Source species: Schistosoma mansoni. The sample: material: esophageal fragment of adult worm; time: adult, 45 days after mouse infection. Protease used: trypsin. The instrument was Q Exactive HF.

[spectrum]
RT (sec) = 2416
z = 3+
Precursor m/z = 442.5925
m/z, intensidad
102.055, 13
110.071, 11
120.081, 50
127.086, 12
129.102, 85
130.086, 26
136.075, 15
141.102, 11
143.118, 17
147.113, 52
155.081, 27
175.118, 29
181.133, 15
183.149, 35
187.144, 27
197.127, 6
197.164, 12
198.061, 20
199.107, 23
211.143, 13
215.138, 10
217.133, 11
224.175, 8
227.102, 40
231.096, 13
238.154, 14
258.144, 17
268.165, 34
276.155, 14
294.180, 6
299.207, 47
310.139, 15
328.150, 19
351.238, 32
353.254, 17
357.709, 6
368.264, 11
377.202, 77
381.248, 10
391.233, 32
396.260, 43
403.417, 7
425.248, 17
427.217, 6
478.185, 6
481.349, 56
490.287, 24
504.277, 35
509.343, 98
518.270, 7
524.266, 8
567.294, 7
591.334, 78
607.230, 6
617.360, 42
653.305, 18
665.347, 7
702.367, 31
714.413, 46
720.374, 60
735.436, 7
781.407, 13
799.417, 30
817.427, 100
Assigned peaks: 817.427 = y7; 509.343 = b5; 129.102 = y1-H2O; 591.334 = y5; 377.202 = y3; 720.374 = y6; 481.349 = a5; 147.113 = y1; 299.207 = b3; 396.260 = b4; 227.102 = PE internal; 183.149 = PL-CO internal; 268.165 = IGP internal; 702.367 = y6-H2O; 799.417 = y7-H2O; 187.144 = TI-CO internal; 155.081 = GP internal; 130.086 = y1-NH3; 490.287 = y4; 199.107 = PE-CO internal; 328.150 = PET internal; 258.144 = y2-H2O; 310.139 = PET-H2O internal; 276.155 = y2; 231.096 = ET internal; 211.143 = PL internal; 102.055 = imm E; 127.086 = GP-CO internal; 368.264 = a4; 141.102 = b3-H2O^2+; 215.138 = TI internal; 381.248 = IGPL internal; 224.175 = b2-H2O; 735.436 = b7; 197.127 = TI-H2O internal
Matches:
#1 KIGPLPETITEK | 0.99
Monoisotopic mass: 1324.7602 Da | Bond coverage: 9 of 11 | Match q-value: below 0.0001 | Observed mass: 1324.756 Da